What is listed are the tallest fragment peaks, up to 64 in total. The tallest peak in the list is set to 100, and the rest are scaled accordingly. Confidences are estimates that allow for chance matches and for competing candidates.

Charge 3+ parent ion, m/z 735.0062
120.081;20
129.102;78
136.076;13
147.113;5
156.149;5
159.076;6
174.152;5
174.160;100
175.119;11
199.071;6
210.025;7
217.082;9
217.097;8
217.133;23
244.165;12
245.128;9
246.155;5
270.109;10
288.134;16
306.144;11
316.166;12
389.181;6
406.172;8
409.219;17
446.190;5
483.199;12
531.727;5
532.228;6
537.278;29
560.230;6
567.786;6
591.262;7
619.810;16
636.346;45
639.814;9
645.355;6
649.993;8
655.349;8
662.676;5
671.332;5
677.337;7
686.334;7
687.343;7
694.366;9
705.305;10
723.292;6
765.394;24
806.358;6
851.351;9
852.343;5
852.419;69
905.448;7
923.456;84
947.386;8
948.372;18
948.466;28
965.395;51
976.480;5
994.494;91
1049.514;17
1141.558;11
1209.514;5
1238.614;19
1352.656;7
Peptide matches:
#1 ASEGTNYQNPFAASEVQYAR | 0.99
Modified residues: none; Formula: C95H139N27O34; Precursor mass error: -0.5 ppm; Intensity explained: 61%; Bonds covered: 16 of 19; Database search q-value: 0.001; Stretches of unproven order: A1-S2, E3-T5
Labelled peaks: 175.119 is y1; 246.155 is y2; 409.219 is y3; 537.278 is y4; 636.346 is y5; 765.394 is y6; 852.419 is y7; 923.456 is y8; 994.494 is y9; 1141.558 is y10; 1238.614 is y11; 619.810 is y11++; 1352.656 is y12; 159.076 is b2; 446.190 is b5; 560.230 is b6; 723.292 is b7; 851.351 is b8; 965.395 is b9; 1209.514 is b11; 905.448 is y8-H2O; 976.480 is y9-H2O; 270.109 is b3-H2O; 947.386 is b9-H2O; 948.372 is b9-NH3; 199.071 is internal-SE-H2O; 217.082 is internal-SE; 217.133 is internal-PF-CO; 245.128 is internal-PF; 316.166 is internal-PFA; 406.172 is internal-NYQ; 120.081 is immonium F; 136.076 is immonium Y

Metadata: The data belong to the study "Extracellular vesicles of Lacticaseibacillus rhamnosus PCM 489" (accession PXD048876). EVs isolated by differential centrifugation from cells grown on MRS agar; SDS lysis, TCA precipitation, Trypsin/Lys-C digestion; nanoLC (UltiMate 3000 RSLCnano) Q Exactive HF MS/MS, data-dependent. Recorded for this sample: organism: Lacticaseibacillus rhamnosus; strain: PCM 489; material: extracellular vesicles; medium: MRS agar. The protein sample was treated with trypsin for digestion. The instrument used was Q Exactive HF.